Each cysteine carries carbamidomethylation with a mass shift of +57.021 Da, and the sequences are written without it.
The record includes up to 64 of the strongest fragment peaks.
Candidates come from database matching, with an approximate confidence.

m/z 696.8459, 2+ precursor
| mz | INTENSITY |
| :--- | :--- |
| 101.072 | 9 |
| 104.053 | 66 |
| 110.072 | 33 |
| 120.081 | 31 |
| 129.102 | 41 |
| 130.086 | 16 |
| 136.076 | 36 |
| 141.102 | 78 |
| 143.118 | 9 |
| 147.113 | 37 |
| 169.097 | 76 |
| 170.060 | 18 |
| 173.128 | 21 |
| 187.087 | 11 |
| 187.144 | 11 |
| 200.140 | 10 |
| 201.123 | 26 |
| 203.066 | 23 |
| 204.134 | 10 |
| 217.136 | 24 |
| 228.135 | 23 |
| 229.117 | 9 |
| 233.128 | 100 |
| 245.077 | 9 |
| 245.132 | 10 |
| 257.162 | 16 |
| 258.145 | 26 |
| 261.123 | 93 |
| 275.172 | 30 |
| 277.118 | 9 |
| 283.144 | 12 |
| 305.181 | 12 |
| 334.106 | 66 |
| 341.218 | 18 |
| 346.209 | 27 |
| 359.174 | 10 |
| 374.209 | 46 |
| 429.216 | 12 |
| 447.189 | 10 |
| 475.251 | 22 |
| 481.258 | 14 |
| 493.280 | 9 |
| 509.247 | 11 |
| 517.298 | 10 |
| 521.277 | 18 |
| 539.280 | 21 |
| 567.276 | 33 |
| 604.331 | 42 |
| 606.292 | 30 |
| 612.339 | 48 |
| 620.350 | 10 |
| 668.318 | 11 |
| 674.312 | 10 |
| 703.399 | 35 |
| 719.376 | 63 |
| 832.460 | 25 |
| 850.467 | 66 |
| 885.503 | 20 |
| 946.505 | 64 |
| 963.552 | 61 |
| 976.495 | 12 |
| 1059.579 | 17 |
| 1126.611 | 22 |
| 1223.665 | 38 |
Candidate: SDMINILMEAQK
How sure: high
Alternatives: nothing close
PTMs: none; Elemental formula: C58H101N15O20S2; Monoisotopic mass: 1391.6789 Da; Error: -1.2 ppm; Matched intensity: 34%; Bond coverage: 10 of 11; Protein: Cytochrome P450 (PSYICH_LOCUS13361, A0A9P0DB39); Protein positions: 267-278; Measured neutral mass: 1391.677 Da; Residues whose order the peaks leave open: S1-D2
Peaks accounted for: 147.11: y1+; 275.17: y2+; 346.21: y3+; 475.25: y4+; 606.29: y5+; 719.38: y6+; 832.46: y7+; 946.51: y8+; 1059.58: y9+; 203.07: b2+; 334.11: b3+; 447.19: b4+; 674.31: b6+; 129.10: y1-H2O+; 130.09: y1-NH3+; 257.16: y2-H2O+; 258.15: y2-NH3+; 341.22: internal-INI; 359.17: internal-MIN; 101.07: imm Q; 104.05: imm M

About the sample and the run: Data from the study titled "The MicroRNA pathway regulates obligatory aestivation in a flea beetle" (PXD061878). Sample: Psylliodes chrysocephalus. Conditions of this sample: material: whole body, adult females (pool of 4). Protein digestion was performed with trypsin. Data were collected with HCD fragmentation on Q Exactive.